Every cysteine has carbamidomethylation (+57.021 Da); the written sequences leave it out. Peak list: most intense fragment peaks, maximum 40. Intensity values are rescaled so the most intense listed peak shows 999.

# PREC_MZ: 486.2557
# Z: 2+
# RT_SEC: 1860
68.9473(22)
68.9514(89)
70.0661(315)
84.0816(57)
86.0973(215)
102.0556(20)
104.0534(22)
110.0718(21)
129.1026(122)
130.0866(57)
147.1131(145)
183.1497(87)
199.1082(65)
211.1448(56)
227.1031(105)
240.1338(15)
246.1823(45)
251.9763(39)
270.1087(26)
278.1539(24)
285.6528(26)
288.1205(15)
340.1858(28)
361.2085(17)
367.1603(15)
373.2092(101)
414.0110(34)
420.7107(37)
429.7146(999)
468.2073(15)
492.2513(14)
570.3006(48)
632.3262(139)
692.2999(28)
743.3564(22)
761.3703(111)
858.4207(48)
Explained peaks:
* 147.1131 = y1+ +K
* 373.2092 = y3+ +PE
* 632.3262 = y6+ +GTT
* 761.3703 = y7+ +E
* 858.4207 = y8+ +P
* 429.7146 = y8++
* 211.1448 = b2+ +LP
* 340.1858 = b3+ +E
* 129.1026 = y1-H2O+
* 130.0866 = y1-NH3+
* 743.3564 = y7-H2O+
* 420.7107 = y8-H2O++
* 183.1497 = a2+
* 199.1082 = int(TP)
* 227.1031 = int(PE)
* 270.1087 = int(EGT-H2O)
* 288.1205 = int(EGT)
* 70.0661 = imm P
* 84.0816 = imm K-NH3
* 86.0973 = imm L/I
* 102.0556 = imm E
Best candidate: LPEGTTPEK
Est. probability: 0.99
Modified residues: none; Error: -0.3 ppm; Intensity explained: 85%; Backbone bonds with an ion: 5 of 8; Observed mass: 970.497 Da

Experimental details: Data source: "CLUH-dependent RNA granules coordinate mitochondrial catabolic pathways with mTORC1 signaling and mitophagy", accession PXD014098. The specimen is from Mus musculus. Conditions of this sample: material: primary hepatocytes; genotype: liver-specific Cluh knockout. The proteins had been digested by trypsin. Fragment spectra were generated by HCD and measured on Q Exactive.